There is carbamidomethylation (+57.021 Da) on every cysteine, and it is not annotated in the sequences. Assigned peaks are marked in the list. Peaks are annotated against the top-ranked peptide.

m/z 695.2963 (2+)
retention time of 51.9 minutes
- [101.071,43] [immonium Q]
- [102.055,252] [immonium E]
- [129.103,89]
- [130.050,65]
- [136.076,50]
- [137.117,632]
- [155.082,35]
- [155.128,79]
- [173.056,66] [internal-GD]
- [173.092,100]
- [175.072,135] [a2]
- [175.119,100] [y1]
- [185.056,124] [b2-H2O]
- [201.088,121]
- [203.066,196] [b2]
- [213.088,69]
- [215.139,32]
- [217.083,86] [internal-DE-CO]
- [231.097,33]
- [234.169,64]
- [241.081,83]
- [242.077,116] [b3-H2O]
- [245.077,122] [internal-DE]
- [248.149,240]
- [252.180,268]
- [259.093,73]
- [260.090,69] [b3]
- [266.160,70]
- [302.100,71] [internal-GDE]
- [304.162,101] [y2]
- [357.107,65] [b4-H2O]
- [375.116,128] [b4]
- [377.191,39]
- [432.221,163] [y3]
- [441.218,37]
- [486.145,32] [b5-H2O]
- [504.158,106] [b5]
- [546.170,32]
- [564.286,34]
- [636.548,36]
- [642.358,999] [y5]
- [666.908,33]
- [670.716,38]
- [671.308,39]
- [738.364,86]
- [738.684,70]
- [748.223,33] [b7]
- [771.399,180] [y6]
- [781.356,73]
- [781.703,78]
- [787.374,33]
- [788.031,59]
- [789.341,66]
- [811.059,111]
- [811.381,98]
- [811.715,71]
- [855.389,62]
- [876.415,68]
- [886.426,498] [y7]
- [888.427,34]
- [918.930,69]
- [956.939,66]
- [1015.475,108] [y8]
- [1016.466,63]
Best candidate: DSGDEN(+0.98)EPIQER (prob. 0.99)
PTMs: deamidation on N6; Monoisotopic mass: 1388.5692 Da; Mass error: +6.4 ppm; Taxon: Homo sapiens; Precursor neutral mass: 1388.578 Da; Order not fixed by the main ion series: D1-S2, P8-I9

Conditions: Species of origin: Homo sapiens. The sample: material: prostate tissue (FFPE radical prostatectomy); extract: whole cell protein extract, SAX fractionated; method: Super-SILAC spike-in reference, Q Exactive. The enzyme used for digestion was trypsin. MS2 fragmentation method: HCD.